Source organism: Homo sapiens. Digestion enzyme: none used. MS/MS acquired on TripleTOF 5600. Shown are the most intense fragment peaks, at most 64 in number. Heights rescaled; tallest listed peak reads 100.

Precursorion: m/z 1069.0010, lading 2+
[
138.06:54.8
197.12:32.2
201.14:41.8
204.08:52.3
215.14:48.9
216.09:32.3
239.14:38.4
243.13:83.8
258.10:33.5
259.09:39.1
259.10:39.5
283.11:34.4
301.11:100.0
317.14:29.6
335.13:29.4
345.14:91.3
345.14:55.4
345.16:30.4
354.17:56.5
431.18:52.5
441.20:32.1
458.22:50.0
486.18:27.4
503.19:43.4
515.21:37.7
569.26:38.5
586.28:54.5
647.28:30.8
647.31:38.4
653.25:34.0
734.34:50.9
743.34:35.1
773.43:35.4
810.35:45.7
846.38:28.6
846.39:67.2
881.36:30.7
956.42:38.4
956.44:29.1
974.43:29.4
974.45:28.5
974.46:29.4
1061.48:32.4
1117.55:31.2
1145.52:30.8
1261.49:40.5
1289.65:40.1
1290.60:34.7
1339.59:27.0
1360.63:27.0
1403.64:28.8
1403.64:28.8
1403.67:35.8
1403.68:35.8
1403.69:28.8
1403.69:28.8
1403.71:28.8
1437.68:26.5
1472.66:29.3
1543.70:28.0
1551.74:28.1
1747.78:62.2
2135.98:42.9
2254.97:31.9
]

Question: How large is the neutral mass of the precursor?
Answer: Computed: 2135.987 Da. Method: (m/z − 1.00728) × 2.

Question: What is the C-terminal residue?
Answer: Glutamate, written E.

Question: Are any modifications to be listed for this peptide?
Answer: Negative.

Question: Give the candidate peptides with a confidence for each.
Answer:
1. GDQMAQKSQSTQISQELEE 99%

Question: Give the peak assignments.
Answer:
259.10  y2-H2O
283.11  b3-H2O
301.11  b3
345.14  SQE internal
458.22  ISQE internal
486.18  b5-NH3
503.19  b5
647.28  y5
734.34  y6
846.38  b8
956.42  b9-H2O
974.43  b9
974.46  y17-NH3 2+
1061.48  b10
1145.52  b11-NH3
1290.60  b12
1360.63  y12-H2O
1403.67  b13
1472.66  b14-H2O
1747.78  b16

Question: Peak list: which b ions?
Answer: b3, b5, b8, b9, b10, b12, b13 and b16.

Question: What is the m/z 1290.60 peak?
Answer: The m/z 1290.60 peak is b12, meaning the first 12 residues (GDQMAQKSQSTQ), charge 1+.